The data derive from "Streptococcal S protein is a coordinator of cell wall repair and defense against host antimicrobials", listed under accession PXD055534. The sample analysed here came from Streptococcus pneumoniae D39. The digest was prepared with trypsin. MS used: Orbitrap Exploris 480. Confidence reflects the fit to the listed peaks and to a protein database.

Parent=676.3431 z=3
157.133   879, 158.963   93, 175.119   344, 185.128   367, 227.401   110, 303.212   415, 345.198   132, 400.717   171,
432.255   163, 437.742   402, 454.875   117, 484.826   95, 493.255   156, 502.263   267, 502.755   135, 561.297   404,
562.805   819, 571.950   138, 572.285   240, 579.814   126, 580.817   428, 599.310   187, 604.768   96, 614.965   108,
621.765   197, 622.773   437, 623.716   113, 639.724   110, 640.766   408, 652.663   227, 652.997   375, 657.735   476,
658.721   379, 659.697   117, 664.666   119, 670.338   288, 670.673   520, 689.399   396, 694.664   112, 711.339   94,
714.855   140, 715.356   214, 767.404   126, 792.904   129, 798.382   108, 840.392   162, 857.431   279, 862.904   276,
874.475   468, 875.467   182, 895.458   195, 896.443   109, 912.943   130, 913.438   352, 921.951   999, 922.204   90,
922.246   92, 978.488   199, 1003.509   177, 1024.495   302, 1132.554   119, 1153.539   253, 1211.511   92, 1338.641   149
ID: ALEERPAQEEGQKEEKR
P(correct): 99%
Next best: none
Precursor mass error: -0.2 ppm
Explained intensity: 67%
Backbone bonds with an ion: 14 of 16
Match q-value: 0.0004
Taxon: Streptococcus pneumoniae
Measured neutral mass: 2026.007 Da
Order not shown by the fragments: P6-A7, G11-Q12
Ion assignments: a_2 (157.133), y_1 (175.119), b_2 (185.128), y_2 (303.212), y_5 2+ (345.198), y_6-NH3 2+ (400.717), y_3 (432.255), y_7 2+ (437.742), y_8-H2O 2+ (493.255), y_8 2+ (502.263), y_4 (561.297), y_14 3+ (571.950), y_14 3+ 13C (572.285), b_5 (599.310), y_15 3+ (614.965), y_16 3+ (652.663), y_16 3+ 13C (652.997), precursor-H2O 3+ (670.338), precursor-NH3 3+ (670.673), y_5 (689.399), y_12 2+ (714.855), y_12 2+ 13C (715.356), b_7 (767.404), y_13 2+ (792.904), b_14 2+ (798.382), y_14 2+ (857.431), b_15 2+ (862.904), y_7 (874.475), b_8 (895.458), y_15-H2O 2+ (912.943), y_15-NH3 2+ (913.438), y_15 2+ (921.951), y_16 2+ (978.488), y_8 (1003.509), b_9 (1024.495), y_9 (1132.554), b_10 (1153.539), b_12 (1338.641)